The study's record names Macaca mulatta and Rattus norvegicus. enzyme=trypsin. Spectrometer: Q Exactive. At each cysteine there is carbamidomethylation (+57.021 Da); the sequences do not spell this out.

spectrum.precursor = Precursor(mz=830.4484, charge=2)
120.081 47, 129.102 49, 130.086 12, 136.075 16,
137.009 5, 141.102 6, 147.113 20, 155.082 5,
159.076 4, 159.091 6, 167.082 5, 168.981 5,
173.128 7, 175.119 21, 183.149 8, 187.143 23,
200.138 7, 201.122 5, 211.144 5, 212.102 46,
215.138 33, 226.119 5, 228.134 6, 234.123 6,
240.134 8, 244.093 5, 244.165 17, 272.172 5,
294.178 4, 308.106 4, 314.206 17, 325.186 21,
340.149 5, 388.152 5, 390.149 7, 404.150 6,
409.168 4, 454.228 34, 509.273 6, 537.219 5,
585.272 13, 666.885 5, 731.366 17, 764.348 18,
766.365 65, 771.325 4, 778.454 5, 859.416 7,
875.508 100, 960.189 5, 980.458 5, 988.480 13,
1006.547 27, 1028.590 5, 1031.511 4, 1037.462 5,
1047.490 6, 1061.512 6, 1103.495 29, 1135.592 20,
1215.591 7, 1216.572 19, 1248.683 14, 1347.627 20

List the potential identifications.
SIPNLEMPPAAGPLPR
Assignment confidence: very strong, 99%

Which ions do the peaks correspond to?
[(173.128, "a2"), (175.119, "y1"), (201.122, "b2"), (226.119, "internal AGP"), (240.134, "internal PAA"), (272.172, "y2"), (325.186, "internal IPN"), (454.228, "internal PNLE"), (585.272, "internal PNLEM"), (778.454, "y8"), (875.508, "y9"), (1006.547, "y10"), (1135.592, "y11"), (1248.683, "y12")]

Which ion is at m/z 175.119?
The m/z 175.119 peak is y1, meaning the last residue (R), charge 1+.